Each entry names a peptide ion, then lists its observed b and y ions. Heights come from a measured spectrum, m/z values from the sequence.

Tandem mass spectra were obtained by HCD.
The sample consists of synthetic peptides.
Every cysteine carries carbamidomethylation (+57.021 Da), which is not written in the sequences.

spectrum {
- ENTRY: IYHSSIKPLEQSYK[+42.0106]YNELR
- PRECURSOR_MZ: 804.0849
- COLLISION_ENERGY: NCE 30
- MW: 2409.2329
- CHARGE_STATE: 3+
peak & m/e & INTENSITY & Annotation \\
1 & 175.12 & 23.00 & y1 \\
2 & 277.15 & 10.00 & b2 \\
3 & 288.20 & 38.99 & y2 \\
4 & 414.21 & 72.02 & b3 \\
5 & 417.25 & 10.00 & y3 \\
6 & 432.73 & 9.00 & y6^2+ \\
7 & 463.76 & 2.00 & b8^2+ \\
8 & 501.25 & 14.00 & b4 \\
9 & 514.26 & 14.00 & y7^2+ \\
10 & 520.30 & 3.00 & b9^2+ \\
11 & 531.29 & 37.99 & y4 \\
12 & 557.78 & 3.00 & y8^2+ \\
13 & 584.82 & 9.00 & b10^2+ \\
14 & 588.28 & 15.00 & b5 \\
15 & 621.81 & 4.00 & y9^2+ \\
16 & 648.85 & 10.00 & b11^2+ \\
17 & 692.37 & 7.00 & b12^2+ \\
18 & 694.35 & 100.00 & y5 \\
19 & 701.36 & 18.01 & b6 \\
20 & 791.40 & 27.00 & y12^2+ \\
21 & 829.46 & 11.00 & b7 \\
22 & 855.45 & 32.01 & y13^2+ \\
23 & 864.46 & 68.99 & y6 \\
24 & 911.99 & 7.00 & y14^2+ \\
25 & 940.48 & 6.00 & b15^2+ \\
26 & 955.50 & 17.00 & y15^2+ \\
27 & 999.02 & 70.02 & y16^2+ \\
28 & 1027.52 & 60.99 & y7 \\
29 & 1039.59 & 3.00 & b9 \\
30 & 1067.55 & 40.99 & y17^2+ \\
31 & 1114.55 & 79.98 & y8 \\
32 & 1168.64 & 4.00 & b10 \\
33 & 1242.61 & 39.99 & y9 \\
34 & 1296.69 & 4.00 & b11 \\
35 & 1371.65 & 26.00 & y10 \\
36 & 1484.74 & 3.00 & y11 \\
37 & 1581.79 & 54.98 & y12 \\
}

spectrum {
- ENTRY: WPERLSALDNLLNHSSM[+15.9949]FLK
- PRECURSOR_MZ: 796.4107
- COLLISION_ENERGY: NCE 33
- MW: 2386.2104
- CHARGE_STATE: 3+
peak & m/e & INTENSITY & Annotation \\
1 & 147.11 & 93.21 & y1 \\
2 & 260.20 & 40.67 & y2 \\
3 & 284.14 & 5.08 & b2 \\
4 & 407.27 & 16.94 & y3 \\
5 & 413.18 & 3.39 & b3 \\
6 & 420.72 & 3.39 & b7^2+ \\
7 & 433.22 & 30.52 & y7^2+ \\
8 & 490.24 & 22.03 & y8^2+ \\
9 & 534.78 & 35.60 & b9^2+ \\
10 & 546.78 & 25.42 & y9^2+ \\
11 & 554.30 & 5.08 & y4 \\
12 & 569.28 & 16.94 & b4 \\
13 & 591.80 & 88.13 & b10^2+ \\
14 & 603.32 & 5.08 & y10^2+ \\
15 & 641.33 & 22.03 & y5 \\
16 & 648.34 & 38.99 & b11^2+ \\
17 & 660.34 & 18.64 & y11^2+ \\
18 & 682.37 & 5.08 & b5 \\
19 & 704.88 & 5.08 & b12^2+ \\
20 & 728.36 & 62.70 & y6 \\
21 & 761.90 & 6.78 & b13^2+ \\
22 & 769.40 & 52.54 & b6 \\
23 & 830.43 & 15.26 & b14^2+ \\
24 & 840.44 & 20.34 & b7 \\
25 & 865.42 & 52.54 & y7 \\
26 & 873.95 & 18.64 & b15^2+ \\
27 & 917.47 & 27.12 & b16^2+ \\
28 & 953.52 & 20.34 & b8 \\
29 & 979.47 & 79.64 & y8 \\
30 & 990.98 & 37.28 & b17^2+ \\
31 & 1052.55 & 5.08 & y18^2+ \\
32 & 1064.52 & 30.52 & b18^2+ \\
33 & 1068.55 & 100.00 & b9 \\
34 & 1092.55 & 38.99 & y9 \\
35 & 1121.06 & 6.78 & b19^2+ \\
36 & 1182.59 & 76.27 & b10 \\
37 & 1205.63 & 5.08 & y10 \\
38 & 1295.67 & 33.89 & b11 \\
39 & 1408.76 & 18.64 & b12 \\
40 & 1522.80 & 18.64 & b13 \\
}

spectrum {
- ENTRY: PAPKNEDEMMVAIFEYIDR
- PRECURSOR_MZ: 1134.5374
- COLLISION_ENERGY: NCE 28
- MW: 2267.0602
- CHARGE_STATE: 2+
peak & m/e & INTENSITY & Annotation \\
1 & 169.10 & 2.90 & b2 \\
2 & 175.12 & 13.05 & y1 \\
3 & 290.15 & 2.90 & y2 \\
4 & 394.24 & 4.35 & b4 \\
5 & 403.23 & 2.90 & y3 \\
6 & 508.29 & 2.90 & b5 \\
7 & 566.29 & 7.24 & y4 \\
8 & 637.33 & 4.35 & b6 \\
9 & 695.34 & 4.35 & y5 \\
10 & 752.36 & 8.70 & b7 \\
11 & 842.40 & 15.94 & y6 \\
12 & 881.40 & 2.90 & b8 \\
13 & 955.49 & 8.70 & y7 \\
14 & 1001.97 & 2.90 & y16^2+ \\
15 & 1012.44 & 4.35 & b9 \\
16 & 1026.53 & 17.40 & y8 \\
17 & 1050.49 & 100.00 & y17^2+ \\
18 & 1086.01 & 8.70 & y18^2+ \\
19 & 1125.59 & 13.05 & y9 \\
20 & 1143.48 & 4.35 & b10 \\
21 & 1242.55 & 5.80 & b11 \\
22 & 1256.63 & 7.24 & y10 \\
23 & 1313.59 & 2.90 & b12 \\
24 & 1387.67 & 7.24 & y11 \\
25 & 1426.67 & 2.90 & b13 \\
26 & 1516.72 & 5.80 & y12 \\
27 & 1631.74 & 2.90 & y13 \\
28 & 1874.83 & 2.90 & y15 \\
}

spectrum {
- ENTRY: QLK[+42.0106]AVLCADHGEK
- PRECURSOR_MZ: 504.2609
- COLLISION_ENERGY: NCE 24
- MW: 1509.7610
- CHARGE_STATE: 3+
peak & m/e & INTENSITY & Annotation \\
1 & 147.11 & 8.00 & y1 \\
2 & 235.62 & 2.00 & y4^2+ \\
3 & 242.15 & 12.00 & b2 \\
4 & 328.65 & 5.00 & y6^2+ \\
5 & 333.18 & 5.00 & y3 \\
6 & 348.23 & 2.00 & b6^2+ \\
7 & 408.67 & 23.00 & y7^2+ \\
8 & 412.26 & 5.00 & b3 \\
9 & 465.21 & 54.00 & y8^2+ \\
10 & 470.24 & 7.00 & y4 \\
11 & 514.75 & 29.00 & y9^2+ \\
12 & 550.26 & 100.00 & y10^2+ \\
13 & 582.36 & 12.00 & b5 \\
14 & 585.26 & 10.00 & y5 \\
15 & 635.32 & 56.01 & y11^2+ \\
16 & 656.30 & 25.00 & y6 \\
17 & 682.84 & 5.00 & b12^2+ \\
18 & 691.86 & 9.00 & y12^2+ \\
19 & 695.45 & 6.00 & b6 \\
20 & 816.33 & 39.99 & y7 \\
21 & 929.41 & 15.00 & y8 \\
22 & 1028.48 & 3.00 & y9 \\
}

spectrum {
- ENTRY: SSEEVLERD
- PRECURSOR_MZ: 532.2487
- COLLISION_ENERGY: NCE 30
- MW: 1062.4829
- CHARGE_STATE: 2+
peak & m/e & INTENSITY & Annotation \\
1 & 134.04 & 2.00 & y1 \\
2 & 175.07 & 27.00 & b2 \\
3 & 266.64 & 2.00 & y4^2+ \\
4 & 290.15 & 16.00 & y2 \\
5 & 304.11 & 10.00 & b3 \\
6 & 316.17 & 4.00 & y5^2+ \\
7 & 380.70 & 1.00 & y6^2+ \\
8 & 419.19 & 38.99 & y3 \\
9 & 433.16 & 23.00 & b4 \\
10 & 488.73 & 1.00 & y8^2+ \\
11 & 532.27 & 100.00 & y4 \\
12 & 631.34 & 58.98 & y5 \\
13 & 760.38 & 60.01 & y6 \\
14 & 889.43 & 38.99 & y7 \\
15 & 976.46 & 4.00 & y8 \\
}

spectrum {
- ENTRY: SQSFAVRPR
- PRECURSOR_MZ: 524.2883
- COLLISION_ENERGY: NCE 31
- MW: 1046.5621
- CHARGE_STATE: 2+
peak & m/e & INTENSITY & Annotation \\
1 & 175.12 & 30.20 & y1 \\
2 & 216.10 & 100.00 & b2 \\
3 & 272.17 & 51.03 & y2 \\
4 & 299.69 & 13.54 & y5^2+ \\
5 & 303.13 & 27.08 & b3 \\
6 & 373.23 & 16.66 & y6^2+ \\
7 & 416.74 & 50.00 & y7^2+ \\
8 & 428.27 & 14.59 & y3 \\
9 & 480.77 & 32.30 & y8^2+ \\
10 & 521.24 & 3.12 & b5 \\
11 & 527.34 & 16.66 & y4 \\
12 & 598.38 & 34.38 & y5 \\
13 & 620.30 & 5.21 & b6 \\
14 & 745.45 & 26.05 & y6 \\
15 & 776.40 & 32.30 & b7 \\
16 & 832.48 & 87.50 & y7 \\
17 & 873.46 & 15.62 & b8 \\
}

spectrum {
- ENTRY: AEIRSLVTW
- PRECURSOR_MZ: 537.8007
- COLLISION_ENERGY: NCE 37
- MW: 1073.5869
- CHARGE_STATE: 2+
peak & m/e & INTENSITY & Annotation \\
1 & 201.09 & 10.00 & b2 \\
2 & 205.10 & 100.00 & y1 \\
3 & 306.14 & 75.00 & y2 \\
4 & 314.17 & 2.00 & b3 \\
5 & 435.76 & 2.00 & b8^2+ \\
6 & 470.27 & 12.00 & b4 \\
7 & 557.30 & 18.99 & b5 \\
8 & 670.39 & 73.00 & b6 \\
9 & 761.43 & 5.00 & y6 \\
10 & 769.46 & 85.99 & b7 \\
11 & 870.50 & 32.01 & b8 \\
12 & 874.51 & 11.00 & y7 \\
13 & 1003.56 & 1.00 & y8 \\
}

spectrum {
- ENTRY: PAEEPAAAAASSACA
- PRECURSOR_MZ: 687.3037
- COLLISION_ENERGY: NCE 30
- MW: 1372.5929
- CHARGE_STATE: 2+
peak & m/e & INTENSITY & Annotation \\
1 & 169.10 & 5.00 & b2 \\
2 & 250.09 & 100.00 & y2 \\
3 & 298.14 & 6.00 & b3 \\
4 & 321.12 & 11.00 & y3 \\
5 & 408.15 & 3.00 & y4 \\
6 & 427.18 & 13.00 & b4 \\
7 & 495.19 & 5.00 & y5 \\
8 & 524.24 & 5.00 & b5 \\
9 & 566.22 & 5.00 & y6 \\
10 & 595.27 & 5.00 & b6 \\
11 & 637.26 & 3.00 & y7 \\
12 & 666.31 & 10.00 & b7 \\
13 & 737.35 & 24.00 & b8 \\
14 & 808.38 & 37.01 & b9 \\
15 & 879.42 & 18.99 & b10 \\
16 & 966.45 & 6.00 & b11 \\
17 & 1053.48 & 5.00 & b12 \\
18 & 1124.52 & 9.00 & b13 \\
}

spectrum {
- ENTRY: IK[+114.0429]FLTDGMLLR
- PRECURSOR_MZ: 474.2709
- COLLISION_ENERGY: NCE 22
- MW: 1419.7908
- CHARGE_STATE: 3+
peak & m/e & INTENSITY & Annotation \\
1 & 175.12 & 9.00 & y1 \\
2 & 201.15 & 7.00 & y3^2+ \\
3 & 266.67 & 6.00 & y4^2+ \\
4 & 288.20 & 47.00 & y2 \\
5 & 295.18 & 9.00 & y5^2+ \\
6 & 352.69 & 13.00 & y6^2+ \\
7 & 356.23 & 7.00 & b2 \\
8 & 359.22 & 8.00 & b5^2+ \\
9 & 401.29 & 100.00 & y3 \\
10 & 403.22 & 8.00 & y7^2+ \\
11 & 416.73 & 8.00 & b6^2+ \\
12 & 445.24 & 6.00 & b7^2+ \\
13 & 503.30 & 9.00 & b3 \\
14 & 532.33 & 25.00 & y4 \\
15 & 589.35 & 48.00 & y5 \\
16 & 616.38 & 34.01 & b4 \\
17 & 704.38 & 54.98 & y6 \\
18 & 717.43 & 16.00 & b5 \\
19 & 805.42 & 9.00 & y7 \\
20 & 832.46 & 8.00 & b6 \\
21 & 889.48 & 33.01 & b7 \\
22 & 1020.52 & 10.00 & b8 \\
}

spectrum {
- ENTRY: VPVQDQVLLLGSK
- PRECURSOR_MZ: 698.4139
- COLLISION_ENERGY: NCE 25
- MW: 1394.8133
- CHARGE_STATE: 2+
peak & m/e & INTENSITY & Annotation \\
1 & 147.11 & 2.00 & y1 \\
2 & 197.13 & 15.00 & b2 \\
3 & 234.14 & 3.00 & y2 \\
4 & 291.17 & 11.00 & y3 \\
5 & 296.20 & 5.00 & b3 \\
6 & 404.25 & 7.00 & y4 \\
7 & 424.26 & 4.00 & b4 \\
8 & 517.33 & 5.00 & y5 \\
9 & 539.28 & 3.00 & b5 \\
10 & 550.82 & 3.00 & y10^2+ \\
11 & 600.35 & 5.00 & y11^2+ \\
12 & 630.42 & 5.00 & y6 \\
13 & 648.88 & 100.00 & y12^2+ \\
14 & 667.34 & 3.00 & b6 \\
15 & 729.49 & 4.00 & y7 \\
16 & 766.41 & 3.00 & b7 \\
17 & 857.55 & 5.00 & y8 \\
18 & 879.49 & 4.00 & b8 \\
19 & 972.57 & 16.00 & y9 \\
20 & 992.58 & 4.00 & b9 \\
21 & 1100.63 & 22.00 & y10 \\
22 & 1105.66 & 3.00 & b10 \\
23 & 1199.70 & 17.00 & y11 \\
24 & 1296.75 & 2.00 & y12 \\
}

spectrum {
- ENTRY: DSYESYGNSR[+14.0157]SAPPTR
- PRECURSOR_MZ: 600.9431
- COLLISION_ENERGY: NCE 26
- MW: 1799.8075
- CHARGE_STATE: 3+
peak & m/e & INTENSITY & Annotation \\
1 & 203.07 & 6.00 & b2 \\
2 & 366.13 & 4.00 & b3 \\
3 & 443.25 & 2.00 & y8^2+ \\
4 & 470.27 & 4.00 & y4 \\
5 & 495.17 & 4.00 & b4 \\
6 & 500.27 & 3.00 & y9^2+ \\
7 & 528.78 & 24.00 & y10^2+ \\
8 & 582.20 & 2.00 & b5 \\
9 & 610.31 & 29.00 & y11^2+ \\
10 & 628.34 & 2.00 & y6 \\
11 & 653.83 & 100.00 & y12^2+ \\
12 & 718.35 & 74.02 & y13^2+ \\
13 & 799.88 & 27.00 & y14^2+ \\
}